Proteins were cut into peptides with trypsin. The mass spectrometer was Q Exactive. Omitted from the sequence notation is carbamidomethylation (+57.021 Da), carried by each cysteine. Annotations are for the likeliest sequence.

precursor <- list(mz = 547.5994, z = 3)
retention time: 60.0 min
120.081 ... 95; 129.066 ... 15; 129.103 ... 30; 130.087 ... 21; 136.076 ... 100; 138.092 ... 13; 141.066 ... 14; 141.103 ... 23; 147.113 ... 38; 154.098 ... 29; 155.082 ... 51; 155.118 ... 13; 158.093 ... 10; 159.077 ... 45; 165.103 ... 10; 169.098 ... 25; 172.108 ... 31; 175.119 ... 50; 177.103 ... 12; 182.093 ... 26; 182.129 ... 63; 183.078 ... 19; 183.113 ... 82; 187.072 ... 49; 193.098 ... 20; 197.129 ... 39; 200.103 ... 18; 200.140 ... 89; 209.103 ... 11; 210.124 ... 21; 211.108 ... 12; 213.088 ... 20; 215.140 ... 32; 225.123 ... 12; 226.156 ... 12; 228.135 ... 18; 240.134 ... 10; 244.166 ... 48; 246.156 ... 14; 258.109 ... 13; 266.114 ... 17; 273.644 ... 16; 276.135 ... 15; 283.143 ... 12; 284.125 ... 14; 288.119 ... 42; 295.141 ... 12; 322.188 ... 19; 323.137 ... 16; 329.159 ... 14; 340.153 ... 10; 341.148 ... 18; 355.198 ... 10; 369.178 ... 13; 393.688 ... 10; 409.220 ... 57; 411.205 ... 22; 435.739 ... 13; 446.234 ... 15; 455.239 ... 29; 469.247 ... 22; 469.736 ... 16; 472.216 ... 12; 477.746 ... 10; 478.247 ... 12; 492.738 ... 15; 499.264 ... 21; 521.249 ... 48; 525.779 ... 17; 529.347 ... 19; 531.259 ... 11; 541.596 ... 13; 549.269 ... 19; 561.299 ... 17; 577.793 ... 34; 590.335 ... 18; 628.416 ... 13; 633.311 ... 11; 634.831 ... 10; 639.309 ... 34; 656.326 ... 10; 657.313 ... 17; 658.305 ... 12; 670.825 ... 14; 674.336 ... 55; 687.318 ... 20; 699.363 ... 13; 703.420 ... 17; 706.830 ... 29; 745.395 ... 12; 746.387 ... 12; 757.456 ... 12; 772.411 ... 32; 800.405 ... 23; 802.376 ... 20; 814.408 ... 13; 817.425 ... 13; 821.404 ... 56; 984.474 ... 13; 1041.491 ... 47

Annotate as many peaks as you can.
y1 +R 175.119 | y2 +F 322.188 | y3 +S 409.220 | y4 2+ +H 273.644 | y5 +Q 674.336 | y6 +F 821.404 | y6 2+ 411.205 | y7 +Y 984.474 | y7 2+ 492.738 | y8 +G 1041.491 | y8 2+ 521.249 | y9 2+ +L 577.793 | y11 2+ +GE 670.825 | b2 +QA 200.103 | b7 657.313 | y1-NH3 158.093 | y5-H2O 656.326 | y5-NH3 2+ 329.159 | y10-H2O 2+ 633.311 | b2-H2O 182.093 | b2-NH3 183.078 | b3-H2O 283.143 | b3-NH3 284.125 | b4-NH3 341.148 | b7-H2O 639.309 | b8-H2O 802.376 | a2 172.108 | prec-H2O 3+ 541.596 | internal-TGE 288.119 | imm F 120.081 | imm Y 136.076

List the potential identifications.
#1 QATGELGYFQHSFR [0.99]